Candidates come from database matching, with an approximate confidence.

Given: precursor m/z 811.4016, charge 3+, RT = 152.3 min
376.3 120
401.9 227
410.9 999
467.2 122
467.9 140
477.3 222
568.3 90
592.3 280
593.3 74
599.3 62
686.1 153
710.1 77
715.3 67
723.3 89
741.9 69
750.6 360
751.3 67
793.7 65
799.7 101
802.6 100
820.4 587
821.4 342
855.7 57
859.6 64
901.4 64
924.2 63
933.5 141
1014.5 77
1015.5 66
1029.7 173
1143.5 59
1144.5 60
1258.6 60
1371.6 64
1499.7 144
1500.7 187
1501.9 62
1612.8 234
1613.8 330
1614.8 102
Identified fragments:
* 376.3 = y1 +K[+229.1629]
* 477.3 = y2 +T
* 592.3 = y3 +D
* 723.3 = y4 +M
* 820.4 = y5 +P
* 410.9 = y5 2+
* 933.5 = y6 +L
* 467.2 = y6 2+
* 710.1 = y10 2+
* 859.6 = y13 2+ +GEI
* 568.3 = b5
* 715.3 = b6 +F
* 901.4 = b8 +GE
* 1014.5 = b9 +I
* 1143.5 = b10 +E
* 686.1 = b12 2+ +NI
* 1499.7 = b13 +E
* 750.6 = b13 2+
* 1612.8 = b14 +L
* 855.7 = b15 2+ +P
* 924.2 = y14-H2O 2+
* 593.3 = y3 iso1
* 821.4 = y5 iso1
Candidates, best first: {"EYFGAFGEIENIELPMDTK[+229.1629]": "99%"}
Modifications: a TMT 6/10/11-plex tag on K19; Elemental formula: C108[13C]4H167N22[15N]O35S; Theoretical neutral mass: 2431.1820 Da; Precursor mass error: +0.4 ppm; Intensity explained: 70%; Bond coverage: 12 of 18; From protein: Heterogeneous nuclear ribonucleoprotein D-like (HNRNPDL, O14979); Measured neutral mass: 2431.183 Da

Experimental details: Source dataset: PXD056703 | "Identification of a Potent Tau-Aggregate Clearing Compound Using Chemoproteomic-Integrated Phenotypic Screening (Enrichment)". The biological source of the sample is Homo sapiens. Experimental condition: strain: SH-SY5Y; material: cell lysate; extract: streptavidin enrichment of probe-labelled proteins. For digestion, trypsin was used. The mass spectrometer used was Orbitrap Fusion Lumos, with CID as the fragmentation method. Fragment m/z values are accurate only to about 0.5.